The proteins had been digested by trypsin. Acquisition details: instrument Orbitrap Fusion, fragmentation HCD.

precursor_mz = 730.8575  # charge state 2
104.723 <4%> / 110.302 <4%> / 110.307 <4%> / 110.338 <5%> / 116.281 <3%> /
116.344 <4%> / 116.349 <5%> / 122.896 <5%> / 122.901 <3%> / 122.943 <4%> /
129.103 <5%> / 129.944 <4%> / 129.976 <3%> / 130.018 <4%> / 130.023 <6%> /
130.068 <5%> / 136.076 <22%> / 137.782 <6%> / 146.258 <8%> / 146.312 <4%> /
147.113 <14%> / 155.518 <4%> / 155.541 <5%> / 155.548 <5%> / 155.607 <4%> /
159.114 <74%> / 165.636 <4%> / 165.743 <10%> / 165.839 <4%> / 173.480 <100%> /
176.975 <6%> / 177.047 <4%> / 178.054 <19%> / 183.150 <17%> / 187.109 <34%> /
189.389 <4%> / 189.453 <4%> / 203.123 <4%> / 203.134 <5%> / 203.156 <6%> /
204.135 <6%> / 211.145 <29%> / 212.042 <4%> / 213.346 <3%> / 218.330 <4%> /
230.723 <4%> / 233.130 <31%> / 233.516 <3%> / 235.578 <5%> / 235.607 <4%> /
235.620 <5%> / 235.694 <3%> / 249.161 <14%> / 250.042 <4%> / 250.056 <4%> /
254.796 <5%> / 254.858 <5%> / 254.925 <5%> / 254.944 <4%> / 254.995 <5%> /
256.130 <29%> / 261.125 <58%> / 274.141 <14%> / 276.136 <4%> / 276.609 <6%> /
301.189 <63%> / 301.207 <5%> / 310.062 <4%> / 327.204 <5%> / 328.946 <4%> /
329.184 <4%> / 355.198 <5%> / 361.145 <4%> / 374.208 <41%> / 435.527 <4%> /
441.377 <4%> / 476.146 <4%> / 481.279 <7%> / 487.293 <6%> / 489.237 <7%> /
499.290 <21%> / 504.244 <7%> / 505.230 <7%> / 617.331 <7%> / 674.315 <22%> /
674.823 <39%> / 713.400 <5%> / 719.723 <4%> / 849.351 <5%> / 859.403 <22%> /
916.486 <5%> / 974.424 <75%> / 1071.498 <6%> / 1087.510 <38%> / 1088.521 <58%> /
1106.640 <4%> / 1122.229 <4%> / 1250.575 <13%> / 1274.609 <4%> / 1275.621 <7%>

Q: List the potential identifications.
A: IPYIN(deam)EAC(cam)PTPGK [confident]

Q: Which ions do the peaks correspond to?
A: 129.103 -> y(1)-H2O, 136.076 -> Y immonium, 147.113 -> y(1), 183.150 -> a(2), 187.109 -> y(2)-NH3, 204.135 -> y(2), 211.145 -> b(2), 256.130 -> internal TPG, 301.189 -> y(3), 374.208 -> b(3), 476.146 -> internal N(deam)EAC(cam), 481.279 -> y(5)-H2O, 487.293 -> b(4), 489.237 -> internal PYIN(deam), 499.290 -> y(5), 674.315 -> y(12)²⁺, 859.403 -> y(8), 974.424 -> y(9), 1087.510 -> y(10), 1250.575 -> y(11)

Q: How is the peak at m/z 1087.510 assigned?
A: m/z 1087.510 is identified as y(10), representing the last 10 residues (INEACPTPGK), charge 1+.

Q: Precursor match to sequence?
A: Theoretical m/z = 730.8581, thus error = -0.9 ppm.

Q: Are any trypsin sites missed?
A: Zero missed sites.